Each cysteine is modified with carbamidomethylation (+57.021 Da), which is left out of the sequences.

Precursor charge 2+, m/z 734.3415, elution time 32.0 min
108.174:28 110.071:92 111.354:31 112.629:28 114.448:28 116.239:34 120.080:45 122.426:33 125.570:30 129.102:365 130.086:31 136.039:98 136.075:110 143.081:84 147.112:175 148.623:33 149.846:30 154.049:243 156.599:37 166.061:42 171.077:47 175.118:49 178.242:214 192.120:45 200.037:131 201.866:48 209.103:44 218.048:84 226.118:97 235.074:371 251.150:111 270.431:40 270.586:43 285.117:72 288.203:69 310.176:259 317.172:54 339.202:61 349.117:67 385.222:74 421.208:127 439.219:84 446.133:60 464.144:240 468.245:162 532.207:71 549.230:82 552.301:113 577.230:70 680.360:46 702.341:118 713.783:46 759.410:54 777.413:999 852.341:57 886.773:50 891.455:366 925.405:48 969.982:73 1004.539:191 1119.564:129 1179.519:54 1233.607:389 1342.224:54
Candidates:
1. SM(ox)NDLNPQLEYK	confident, 99%
PTMs: oxidation on M2
Elemental formula: C62H98N16O23S
Calculated monoisotopic mass: 1466.6711 Da
Explained intensity: 67%
Cleavages seen: 10 of 11
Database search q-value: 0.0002
Precursor neutral mass: 1466.668 Da
Fragment annotation:
108.174 28 unassigned
110.071 92 unassigned
111.354 31 unassigned
112.629 28 unassigned
114.448 28 unassigned
116.239 34 unassigned
120.080 45 unassigned
122.426 33 unassigned
125.570 30 unassigned
129.102 365 y1-H2O
130.086 31 y1-NH3
136.039 98 unassigned
136.075 110 Y immonium
143.081 84 unassigned
147.112 175 y1
148.623 33 unassigned
149.846 30 unassigned
154.049 243 unassigned
156.599 37 unassigned
166.061 42 unassigned
171.077 47 b2-CH4SO
175.118 49 unassigned
178.242 214 unassigned
192.120 45 unassigned
200.037 131 unassigned
201.866 48 unassigned
209.103 44 unassigned
218.048 84 unassigned
226.118 97 PQ internal
235.074 371 b2
251.150 111 unassigned
270.431 40 unassigned
270.586 43 unassigned
285.117 72 b3-CH4SO
288.203 69 unassigned
310.176 259 y2
317.172 54 unassigned
339.202 61 PQL internal
349.117 67 b3
385.222 74 unassigned
421.208 127 y3-H2O
439.219 84 y3
446.133 60 b4-H2O
464.144 240 b4
468.245 162 PQLE internal
532.207 71 unassigned
549.230 82 a5
552.301 113 y4
577.230 70 b5
680.360 46 y5
702.341 118 precursor-CH4SO^2
713.783 46 unassigned
759.410 54 unassigned
777.413 999 y6
852.341 57 unassigned
886.773 50 unassigned
891.455 366 y7
925.405 48 unassigned
969.982 73 unassigned
1004.539 191 y8
1119.564 129 y9
1179.519 54 unassigned
1233.607 389 y10
1342.224 54 unassigned

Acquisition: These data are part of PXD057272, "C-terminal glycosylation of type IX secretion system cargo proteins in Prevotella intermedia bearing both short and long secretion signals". Species of origin: Prevotella intermedia ATCC 25611 = DSM 20706. The sample was digested using trypsin. The spectra come from Orbitrap Fusion Lumos, and fragmentation was by HCD.